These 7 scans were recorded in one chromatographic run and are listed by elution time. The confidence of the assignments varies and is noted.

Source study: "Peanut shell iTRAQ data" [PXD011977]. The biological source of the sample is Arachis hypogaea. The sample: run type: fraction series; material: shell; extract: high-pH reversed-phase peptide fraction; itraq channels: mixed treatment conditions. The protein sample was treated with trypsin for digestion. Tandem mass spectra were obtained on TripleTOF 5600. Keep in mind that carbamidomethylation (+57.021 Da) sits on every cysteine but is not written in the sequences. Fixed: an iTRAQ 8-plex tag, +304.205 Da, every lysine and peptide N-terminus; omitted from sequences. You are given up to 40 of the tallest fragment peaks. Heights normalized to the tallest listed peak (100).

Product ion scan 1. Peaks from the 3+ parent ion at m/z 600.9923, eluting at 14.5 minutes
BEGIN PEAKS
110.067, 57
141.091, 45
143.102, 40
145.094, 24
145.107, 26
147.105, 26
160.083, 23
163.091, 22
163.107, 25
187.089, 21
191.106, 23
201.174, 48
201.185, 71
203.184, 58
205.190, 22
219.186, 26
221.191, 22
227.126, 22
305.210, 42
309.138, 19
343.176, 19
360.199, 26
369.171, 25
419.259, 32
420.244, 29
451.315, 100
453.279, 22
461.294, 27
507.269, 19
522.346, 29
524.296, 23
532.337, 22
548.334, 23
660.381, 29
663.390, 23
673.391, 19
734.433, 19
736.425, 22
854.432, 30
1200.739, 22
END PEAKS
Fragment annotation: nothing assigned
Possible identities: no reliable match
Observed mass: 1799.955 Da

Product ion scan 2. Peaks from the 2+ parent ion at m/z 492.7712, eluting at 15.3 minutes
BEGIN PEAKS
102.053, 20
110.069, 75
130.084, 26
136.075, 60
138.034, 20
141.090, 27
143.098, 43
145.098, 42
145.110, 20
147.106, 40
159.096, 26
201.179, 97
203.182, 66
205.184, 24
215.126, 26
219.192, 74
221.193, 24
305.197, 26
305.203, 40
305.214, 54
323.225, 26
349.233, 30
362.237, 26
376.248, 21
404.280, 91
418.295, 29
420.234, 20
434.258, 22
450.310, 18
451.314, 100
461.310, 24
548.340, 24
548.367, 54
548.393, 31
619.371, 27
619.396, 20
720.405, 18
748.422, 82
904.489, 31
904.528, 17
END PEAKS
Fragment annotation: nothing assigned
Possible identities: no reliable match
Observed mass: 983.528 Da

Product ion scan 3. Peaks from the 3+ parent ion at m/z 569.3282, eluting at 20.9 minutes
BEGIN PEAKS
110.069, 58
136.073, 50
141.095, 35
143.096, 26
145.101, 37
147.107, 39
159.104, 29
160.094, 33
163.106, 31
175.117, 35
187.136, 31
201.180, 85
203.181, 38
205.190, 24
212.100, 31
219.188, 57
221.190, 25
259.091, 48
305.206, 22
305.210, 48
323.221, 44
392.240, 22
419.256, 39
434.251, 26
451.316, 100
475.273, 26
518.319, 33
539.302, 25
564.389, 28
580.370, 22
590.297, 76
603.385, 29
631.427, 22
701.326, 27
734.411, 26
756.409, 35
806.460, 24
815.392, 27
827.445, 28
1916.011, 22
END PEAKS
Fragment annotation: nothing assigned
Possible identities: no peptide assigned
Observed mass: 1704.963 Da

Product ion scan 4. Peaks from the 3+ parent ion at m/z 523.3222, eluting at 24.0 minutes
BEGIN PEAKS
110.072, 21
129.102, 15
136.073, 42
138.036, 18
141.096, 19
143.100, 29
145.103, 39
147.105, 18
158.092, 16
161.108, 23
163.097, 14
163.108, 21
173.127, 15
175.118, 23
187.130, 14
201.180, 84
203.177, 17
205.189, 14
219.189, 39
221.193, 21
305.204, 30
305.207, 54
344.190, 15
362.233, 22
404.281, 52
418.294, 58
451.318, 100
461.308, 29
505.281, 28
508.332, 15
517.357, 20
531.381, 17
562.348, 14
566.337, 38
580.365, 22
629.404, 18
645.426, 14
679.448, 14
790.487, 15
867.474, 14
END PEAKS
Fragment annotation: b1 at 404.28, y1 at 451.32, b2 at 517.36, y2 at 566.34
Possible identities:
1. VLESGVLDK 0.45
Observed mass: 1566.945 Da

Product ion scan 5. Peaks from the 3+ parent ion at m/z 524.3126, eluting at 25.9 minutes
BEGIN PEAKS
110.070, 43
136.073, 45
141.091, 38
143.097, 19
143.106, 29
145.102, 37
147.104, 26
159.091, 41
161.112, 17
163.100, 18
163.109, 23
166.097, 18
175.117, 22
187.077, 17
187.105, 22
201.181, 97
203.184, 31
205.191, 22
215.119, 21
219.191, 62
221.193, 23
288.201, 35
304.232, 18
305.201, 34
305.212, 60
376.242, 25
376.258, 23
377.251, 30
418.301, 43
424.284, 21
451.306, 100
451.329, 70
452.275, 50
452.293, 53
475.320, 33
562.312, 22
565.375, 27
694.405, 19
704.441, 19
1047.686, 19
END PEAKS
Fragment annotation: nothing assigned
Possible identities: unidentified
Observed mass: 1569.916 Da

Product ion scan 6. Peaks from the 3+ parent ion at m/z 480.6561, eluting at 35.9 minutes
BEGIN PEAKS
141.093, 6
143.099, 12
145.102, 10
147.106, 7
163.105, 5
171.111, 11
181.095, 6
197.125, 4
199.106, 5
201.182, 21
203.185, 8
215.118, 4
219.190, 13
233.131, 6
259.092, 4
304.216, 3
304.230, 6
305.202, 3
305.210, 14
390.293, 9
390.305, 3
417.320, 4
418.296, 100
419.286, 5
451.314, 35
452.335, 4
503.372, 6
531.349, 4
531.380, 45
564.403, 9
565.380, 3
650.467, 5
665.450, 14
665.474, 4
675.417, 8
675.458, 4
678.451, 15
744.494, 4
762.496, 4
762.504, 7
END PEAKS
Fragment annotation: internal-PT-CO at 171.11, internal-PT at 199.11, a1 at 390.31, b1 at 418.30, y1 at 451.31, b2 at 531.38, y2 at 564.40, y3 at 665.45, b3 at 678.45, y4-H2O at 744.49, y4 at 762.50
Possible identities:
1. LIFPTLK 0.85
Mods: only the fixed ones | Formula: C56[13C]14H118N14[15N]2O15 | Bonds covered: 6 of 6 | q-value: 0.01 | Observed mass: 1438.946 Da

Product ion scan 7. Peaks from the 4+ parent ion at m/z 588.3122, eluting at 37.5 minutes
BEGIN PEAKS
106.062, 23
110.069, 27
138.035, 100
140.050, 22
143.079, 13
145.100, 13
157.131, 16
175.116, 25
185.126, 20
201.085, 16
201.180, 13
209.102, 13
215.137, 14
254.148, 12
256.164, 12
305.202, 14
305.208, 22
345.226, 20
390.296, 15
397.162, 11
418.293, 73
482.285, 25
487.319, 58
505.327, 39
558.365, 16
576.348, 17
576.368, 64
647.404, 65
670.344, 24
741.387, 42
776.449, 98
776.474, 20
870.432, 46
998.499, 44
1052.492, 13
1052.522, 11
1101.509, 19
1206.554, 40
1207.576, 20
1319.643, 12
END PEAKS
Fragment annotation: imm. H at 110.07, y1 at 175.12, internal-ALA at 256.16, y3 at 345.23, a1 at 390.30, b1 at 418.29, y4 at 482.29, b2-H2O at 487.32, b2 at 505.33, b3-H2O at 558.37, b3 at 576.37
Possible identities:
1. LSALAQSCNVPFEFHAVR 0.65
Observed mass: 2349.220 Da